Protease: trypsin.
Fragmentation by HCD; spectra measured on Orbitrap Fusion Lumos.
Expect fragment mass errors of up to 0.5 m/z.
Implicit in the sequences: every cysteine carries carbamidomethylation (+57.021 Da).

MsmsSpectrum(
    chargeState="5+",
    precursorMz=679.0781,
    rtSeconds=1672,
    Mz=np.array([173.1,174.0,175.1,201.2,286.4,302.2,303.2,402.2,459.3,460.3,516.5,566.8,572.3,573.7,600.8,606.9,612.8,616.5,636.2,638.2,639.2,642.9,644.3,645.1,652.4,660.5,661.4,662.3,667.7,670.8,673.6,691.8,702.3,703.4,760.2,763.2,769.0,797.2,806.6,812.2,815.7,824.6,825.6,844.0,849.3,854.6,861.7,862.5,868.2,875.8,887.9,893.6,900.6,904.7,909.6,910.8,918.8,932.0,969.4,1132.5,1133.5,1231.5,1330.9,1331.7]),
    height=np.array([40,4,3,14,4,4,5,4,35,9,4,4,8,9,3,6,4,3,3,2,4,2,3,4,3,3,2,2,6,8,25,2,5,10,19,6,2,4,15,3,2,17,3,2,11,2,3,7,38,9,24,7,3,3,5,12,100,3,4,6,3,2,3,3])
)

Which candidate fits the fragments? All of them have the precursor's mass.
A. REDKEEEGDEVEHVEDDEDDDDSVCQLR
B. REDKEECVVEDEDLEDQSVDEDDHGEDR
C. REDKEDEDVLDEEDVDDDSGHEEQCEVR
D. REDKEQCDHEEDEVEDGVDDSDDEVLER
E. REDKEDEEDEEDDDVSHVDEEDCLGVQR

Chosen: E (REDKEDEEDEEDDDVSHVDEEDCLGVQR). How many b and y ions match? 7 for A, 9 for B, 10 for C, 12 for D and 18 for E.

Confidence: near certain, 98%
Fragment annotation: y2 = 303.2, y3 = 402.2, y4 = 459.3, y5 = 572.3, b3^2 = 201.2, b9^2 = 573.7, b12^2 = 760.2, b21^3 = 849.3, y4 M+1 = 460.3